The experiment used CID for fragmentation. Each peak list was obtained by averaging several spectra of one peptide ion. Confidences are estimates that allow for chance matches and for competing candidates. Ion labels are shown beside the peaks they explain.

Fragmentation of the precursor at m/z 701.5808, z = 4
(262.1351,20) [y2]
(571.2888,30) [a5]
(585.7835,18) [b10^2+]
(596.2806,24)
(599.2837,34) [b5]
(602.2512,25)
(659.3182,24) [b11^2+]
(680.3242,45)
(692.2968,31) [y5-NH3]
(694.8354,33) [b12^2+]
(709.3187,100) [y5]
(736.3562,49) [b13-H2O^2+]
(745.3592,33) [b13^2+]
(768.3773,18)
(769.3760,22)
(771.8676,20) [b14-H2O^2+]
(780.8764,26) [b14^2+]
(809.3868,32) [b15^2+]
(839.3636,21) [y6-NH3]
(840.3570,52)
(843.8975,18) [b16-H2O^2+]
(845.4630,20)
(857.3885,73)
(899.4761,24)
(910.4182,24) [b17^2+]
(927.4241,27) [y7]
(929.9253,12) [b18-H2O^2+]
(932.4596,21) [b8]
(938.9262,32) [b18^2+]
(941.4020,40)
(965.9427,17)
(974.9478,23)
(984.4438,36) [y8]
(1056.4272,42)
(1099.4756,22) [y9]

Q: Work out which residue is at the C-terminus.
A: K = lysine.

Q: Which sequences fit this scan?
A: SLNFHPVHHTFATAGSDGAFNFWDK
Posterior probability: 0.99
Not ruled out: none

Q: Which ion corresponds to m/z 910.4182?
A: Peak m/z 910.4182 -> b17^2+: the first 17 residues (SLNFHPVHHTFATAGSD), charge 2+.

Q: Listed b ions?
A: b5, b8, b10, b11, b12, b13, b14, b15, b17 and b18.

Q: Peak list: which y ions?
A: y2, y5, y7, y8 and y9.

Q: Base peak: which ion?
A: m/z 709.3187 corresponds to y5, i.e. the last 5 residues (NFWDK), charge 1+.